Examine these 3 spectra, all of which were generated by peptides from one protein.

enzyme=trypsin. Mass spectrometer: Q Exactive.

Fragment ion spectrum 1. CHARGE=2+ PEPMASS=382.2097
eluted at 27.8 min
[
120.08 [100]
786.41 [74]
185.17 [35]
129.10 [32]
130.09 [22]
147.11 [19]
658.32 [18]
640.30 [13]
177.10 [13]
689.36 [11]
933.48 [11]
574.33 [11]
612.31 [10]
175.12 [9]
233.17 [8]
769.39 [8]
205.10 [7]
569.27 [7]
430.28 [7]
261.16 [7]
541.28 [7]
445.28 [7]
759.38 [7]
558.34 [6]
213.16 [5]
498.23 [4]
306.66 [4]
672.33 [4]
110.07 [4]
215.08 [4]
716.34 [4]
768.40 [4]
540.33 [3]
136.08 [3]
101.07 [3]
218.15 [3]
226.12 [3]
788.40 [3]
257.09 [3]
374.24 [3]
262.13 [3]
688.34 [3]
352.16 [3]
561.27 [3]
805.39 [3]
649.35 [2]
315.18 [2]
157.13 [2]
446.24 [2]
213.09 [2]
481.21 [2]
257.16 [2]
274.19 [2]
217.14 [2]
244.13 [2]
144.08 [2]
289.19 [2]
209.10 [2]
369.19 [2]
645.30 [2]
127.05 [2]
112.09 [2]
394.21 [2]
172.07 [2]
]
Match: NGFALNK - high, 95%
Peak assignments: immonium F 120.08, y1-H2O 129.10, y1-NH3 130.09, a2 144.08, y1 147.11, b2 172.07, y2-NH3 244.13, y2 261.16, y3 374.24, y4 445.28
Probable co-eluting peptide: VIFPDREAAK [z=3] - b2 213.16, y2 218.15, y3 289.19, y5 574.33, y6 689.36, y7 786.41, y8 933.48

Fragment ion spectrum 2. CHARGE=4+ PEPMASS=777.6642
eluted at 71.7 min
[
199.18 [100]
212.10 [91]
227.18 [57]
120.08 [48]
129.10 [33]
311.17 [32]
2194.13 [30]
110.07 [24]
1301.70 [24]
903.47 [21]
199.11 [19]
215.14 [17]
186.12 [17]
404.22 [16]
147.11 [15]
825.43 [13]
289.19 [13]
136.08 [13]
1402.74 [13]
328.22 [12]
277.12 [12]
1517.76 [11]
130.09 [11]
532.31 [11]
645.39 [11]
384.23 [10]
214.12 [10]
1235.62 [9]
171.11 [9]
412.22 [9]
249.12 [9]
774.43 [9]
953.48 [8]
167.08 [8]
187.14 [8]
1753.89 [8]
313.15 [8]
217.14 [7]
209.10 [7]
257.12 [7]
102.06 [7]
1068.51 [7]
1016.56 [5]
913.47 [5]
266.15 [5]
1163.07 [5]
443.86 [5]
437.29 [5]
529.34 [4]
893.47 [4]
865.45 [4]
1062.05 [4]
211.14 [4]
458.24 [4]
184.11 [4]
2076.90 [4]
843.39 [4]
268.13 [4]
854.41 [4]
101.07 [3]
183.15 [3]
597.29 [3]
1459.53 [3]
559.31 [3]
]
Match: IITPNVFEAGQIAHVDTPSTLEEIKDAAK - very high, 99%
Peak assignments: immonium Q 101.07, immonium E 102.06, immonium H 110.07, immonium F 120.08, y1-H2O 129.10, y1-NH3 130.09, y1 147.11, int TP-CO 171.11, int PN-CO 184.11, int NV-CO 186.12, int IT-CO 187.14, int TP 199.11, a2 199.18, int AH 209.10, int PN 212.10, int NV 214.12, int IT 215.14, b2 227.18, int FE-CO 249.12, int AGQ 257.12, int FE 277.12, y3 289.19, int PNV 311.17, int TPN 313.15, b3 328.22, y4 404.22, int TPNV 412.22, int PNVF 458.24, y5 532.31, y10²⁺ 559.31, y6 645.39, y7 774.43, y8 903.47, y9 1016.56, y20²⁺ 1062.05, y23²⁺ 1235.62, y12 1301.70, y13 1402.74, y14 1517.76, y16 1753.89, y21 2194.13

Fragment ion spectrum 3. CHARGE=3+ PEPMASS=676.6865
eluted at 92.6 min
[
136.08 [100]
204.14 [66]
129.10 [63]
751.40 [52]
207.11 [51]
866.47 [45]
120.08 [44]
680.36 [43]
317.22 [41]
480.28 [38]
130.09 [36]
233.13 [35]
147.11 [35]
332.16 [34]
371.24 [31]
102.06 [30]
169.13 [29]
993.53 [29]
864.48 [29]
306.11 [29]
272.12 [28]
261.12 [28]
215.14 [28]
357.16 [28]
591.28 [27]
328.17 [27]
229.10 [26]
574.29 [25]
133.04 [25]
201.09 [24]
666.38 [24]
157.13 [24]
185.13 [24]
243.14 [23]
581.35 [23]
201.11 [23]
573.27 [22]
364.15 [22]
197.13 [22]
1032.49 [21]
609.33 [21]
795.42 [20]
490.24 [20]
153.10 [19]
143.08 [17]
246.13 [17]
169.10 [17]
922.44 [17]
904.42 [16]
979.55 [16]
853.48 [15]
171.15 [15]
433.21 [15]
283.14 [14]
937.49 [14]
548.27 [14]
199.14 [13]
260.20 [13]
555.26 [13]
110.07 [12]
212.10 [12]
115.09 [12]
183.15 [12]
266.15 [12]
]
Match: TGM[Oxidation]LATPYAIELAAEYLGK - very high, 99%
Peak assignments: immonium E 102.06, y1-H2O 129.10, y1-NH3 130.09, immonium Y 136.08, y1 147.11, y2 204.14, int AAE 272.12, b3 306.11, y3 317.22, int PYA 332.16, int AEY 364.15, int ATPY 433.21, y4 480.28, b5 490.24, b6-H2O 573.27, int PYAIE 574.29, b6 591.28, y5 609.33, y6 680.36, y7 751.40, y8 864.48, b9-H2O 904.42, b9 922.44, y9 993.53
Probable co-eluting peptide: GKNPALPVC[Carbamidomethyl]ILAEGTTFLK [z=3] - y2 260.20, b6 581.35, y6 666.38, y7 795.42, y8 866.47, y9 979.55

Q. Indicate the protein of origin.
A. pyridoxal kinase (HMPREF9195_00543, A0AA87THB8, Treponema medium).

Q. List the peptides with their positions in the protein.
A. TGMLATPYAIELAAEYLGK (78-96), IITPNVFEAGQIAHVDTPSTLEEIKDAAK (135-163), NGFALNK (248-254).

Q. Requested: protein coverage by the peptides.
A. Covered residues: 55/269 (20%).